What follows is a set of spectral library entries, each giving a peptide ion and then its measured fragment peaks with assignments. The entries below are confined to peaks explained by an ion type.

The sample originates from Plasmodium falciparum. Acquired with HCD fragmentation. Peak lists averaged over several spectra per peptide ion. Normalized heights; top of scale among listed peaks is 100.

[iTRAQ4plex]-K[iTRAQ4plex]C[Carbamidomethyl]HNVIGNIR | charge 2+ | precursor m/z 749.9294
<peaks>
175.119 : 79 "y1";
459.270 : 43 "y4";
572.352 : 62 "y5";
606.328 : 41 "b8 2+";
606.821 : 42 "b8 2+ isotope";
671.419 : 55 "y6";
740.926 : 46 "precursor-H2O 2+";
741.419 : 91 "precursor-NH3 2+";
828.433 : 55 "b4";
829.447 : 42 "b4 isotope";
922.523 : 44 "y8";
927.517 : 48 "b5";
928.507 : 39 "b5 isotope";
1082.554 : 100 "y9"
</peaks>
Chance of being right: 0.99